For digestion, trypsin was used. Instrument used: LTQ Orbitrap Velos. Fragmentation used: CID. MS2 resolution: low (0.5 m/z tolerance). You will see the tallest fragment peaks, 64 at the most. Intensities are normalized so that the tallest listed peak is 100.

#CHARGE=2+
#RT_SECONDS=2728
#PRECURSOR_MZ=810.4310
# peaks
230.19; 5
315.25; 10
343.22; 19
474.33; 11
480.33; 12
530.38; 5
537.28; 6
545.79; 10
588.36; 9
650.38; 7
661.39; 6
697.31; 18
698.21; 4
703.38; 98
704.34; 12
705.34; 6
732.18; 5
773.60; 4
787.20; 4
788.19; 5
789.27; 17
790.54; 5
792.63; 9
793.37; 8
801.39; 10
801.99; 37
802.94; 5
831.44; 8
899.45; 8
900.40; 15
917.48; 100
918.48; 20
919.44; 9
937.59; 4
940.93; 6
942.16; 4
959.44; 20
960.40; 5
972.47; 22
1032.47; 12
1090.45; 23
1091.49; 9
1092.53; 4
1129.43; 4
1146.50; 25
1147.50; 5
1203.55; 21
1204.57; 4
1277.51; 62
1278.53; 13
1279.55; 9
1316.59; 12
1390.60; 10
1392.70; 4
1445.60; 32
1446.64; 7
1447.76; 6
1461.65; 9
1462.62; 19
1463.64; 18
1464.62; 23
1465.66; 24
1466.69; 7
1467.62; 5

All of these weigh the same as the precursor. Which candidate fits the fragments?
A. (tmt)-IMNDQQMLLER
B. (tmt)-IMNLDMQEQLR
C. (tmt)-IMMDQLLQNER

Choice A, (tmt)-IMNDQQMLLER. b and y ions matched: 17 for A, 10 for B and 8 for C.

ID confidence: high
Peak annotations: 530.38 is y4, 661.39 is y5, 789.27 is y6, 917.48 is y7, 1032.47 is y8, 1146.50 is y9, 1277.51 is y10, 343.22 is b1, 474.33 is b2, 588.36 is b3, 703.38 is b4, 831.44 is b5, 959.44 is b6, 1090.45 is b7, 1203.55 is b8, 1316.59 is b9, 1445.60 is b10, 899.45 is y7-H2O, 900.40 is y7-NH3, 1129.43 is y9-NH3, 315.25 is a1, 801.39 is prec-H2O^2, 704.34 is b4 iso1, 918.48 is y7 iso1, 960.40 is b6 iso1, 1091.49 is b7 iso1, 1147.50 is y9 iso1, 1204.57 is b8 iso1, 1278.53 is y10 iso1, 1446.64 is b10 iso1